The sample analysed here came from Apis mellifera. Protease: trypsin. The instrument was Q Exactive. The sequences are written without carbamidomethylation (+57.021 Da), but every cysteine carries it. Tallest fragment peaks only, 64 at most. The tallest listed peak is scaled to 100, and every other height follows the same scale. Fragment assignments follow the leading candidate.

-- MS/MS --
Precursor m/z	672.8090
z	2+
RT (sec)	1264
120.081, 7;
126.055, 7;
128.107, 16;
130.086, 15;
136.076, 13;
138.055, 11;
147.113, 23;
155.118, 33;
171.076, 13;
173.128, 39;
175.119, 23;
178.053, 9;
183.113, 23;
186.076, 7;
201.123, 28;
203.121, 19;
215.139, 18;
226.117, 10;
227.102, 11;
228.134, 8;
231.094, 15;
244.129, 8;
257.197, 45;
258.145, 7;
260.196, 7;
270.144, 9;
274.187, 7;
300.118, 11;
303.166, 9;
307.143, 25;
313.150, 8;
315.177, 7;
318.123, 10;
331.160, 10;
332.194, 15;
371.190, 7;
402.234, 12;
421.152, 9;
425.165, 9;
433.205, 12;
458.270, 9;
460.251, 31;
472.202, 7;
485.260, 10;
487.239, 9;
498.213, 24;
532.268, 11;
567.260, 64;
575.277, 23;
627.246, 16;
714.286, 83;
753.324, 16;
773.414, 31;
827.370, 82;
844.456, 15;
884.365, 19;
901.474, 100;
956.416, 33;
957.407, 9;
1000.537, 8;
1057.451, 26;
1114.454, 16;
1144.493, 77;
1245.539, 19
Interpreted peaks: 175.119 is y1; 498.213 is y3; 714.286 is y5; 827.370 is y6; 956.416 is y7; 1057.451 is y8; 1144.493 is y9; 1245.539 is y10; 201.123 is b2; 318.123 is y2-NH3; 183.113 is b2-H2O; 270.144 is b3-H2O; 371.190 is b4-H2O; 173.128 is a2; 136.076 is Y immonium
Interpretation: VTSTELSEYCR [almost certain, 99%]
PTMs: only the fixed ones
Molecular formula: C55H89N15O22S
Theoretical neutral mass: 1343.6027 Da
Intensity explained: 38%
Backbone bonds with an ion: 8 of 10
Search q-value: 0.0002
Protein match: Serrate RNA effector molecule homolog (LOC413091, A0A7M7R9C2)
Species: Apis mellifera
Order not fixed by the main ion series: S7-E8, Y9-C10
Probable co-eluting peptide: ISSGVGAVVDGAGGAK, 2+, precursor 672.86. Ions: 147.113 is y1; 332.194 is y4; 460.251 is y6; 575.277 is y7; 773.414 is y9; 844.456 is y10; 901.474 is y11; 1000.537 is y12